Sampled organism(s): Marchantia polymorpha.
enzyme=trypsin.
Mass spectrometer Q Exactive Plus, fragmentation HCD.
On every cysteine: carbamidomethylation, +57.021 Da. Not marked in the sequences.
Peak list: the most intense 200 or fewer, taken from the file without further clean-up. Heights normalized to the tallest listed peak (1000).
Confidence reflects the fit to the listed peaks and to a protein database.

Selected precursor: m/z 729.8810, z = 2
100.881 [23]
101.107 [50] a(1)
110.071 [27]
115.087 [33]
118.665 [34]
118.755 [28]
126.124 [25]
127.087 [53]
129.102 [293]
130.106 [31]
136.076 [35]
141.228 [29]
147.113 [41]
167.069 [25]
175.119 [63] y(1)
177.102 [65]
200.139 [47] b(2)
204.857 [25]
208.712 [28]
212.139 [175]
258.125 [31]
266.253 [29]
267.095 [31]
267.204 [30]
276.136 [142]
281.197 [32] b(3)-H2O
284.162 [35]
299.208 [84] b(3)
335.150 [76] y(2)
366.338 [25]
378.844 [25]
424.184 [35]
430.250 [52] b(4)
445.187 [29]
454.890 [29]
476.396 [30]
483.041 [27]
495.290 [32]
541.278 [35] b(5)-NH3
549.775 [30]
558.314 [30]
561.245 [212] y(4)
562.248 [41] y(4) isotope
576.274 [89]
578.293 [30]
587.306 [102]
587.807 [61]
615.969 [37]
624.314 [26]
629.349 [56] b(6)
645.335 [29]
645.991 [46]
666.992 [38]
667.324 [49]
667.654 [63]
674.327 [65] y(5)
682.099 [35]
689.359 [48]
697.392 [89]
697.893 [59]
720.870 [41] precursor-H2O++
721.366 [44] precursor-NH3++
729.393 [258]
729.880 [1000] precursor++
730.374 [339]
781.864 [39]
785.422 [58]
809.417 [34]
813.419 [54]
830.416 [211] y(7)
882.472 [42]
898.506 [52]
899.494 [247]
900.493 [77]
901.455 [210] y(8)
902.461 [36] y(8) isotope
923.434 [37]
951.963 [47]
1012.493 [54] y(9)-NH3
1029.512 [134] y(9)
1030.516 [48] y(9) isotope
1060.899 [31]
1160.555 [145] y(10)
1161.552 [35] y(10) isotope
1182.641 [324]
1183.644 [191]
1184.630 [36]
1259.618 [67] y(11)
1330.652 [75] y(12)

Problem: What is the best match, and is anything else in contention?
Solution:
1. KAVMQAGVIPECR: 0.99

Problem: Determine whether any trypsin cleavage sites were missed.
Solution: The number of missed sites is 1: after K1.

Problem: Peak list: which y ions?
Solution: y1, y2, y4, y5, y7, y8, y9, y10, y11 and y12.

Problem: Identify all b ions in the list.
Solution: b2, b3, b4 and b6.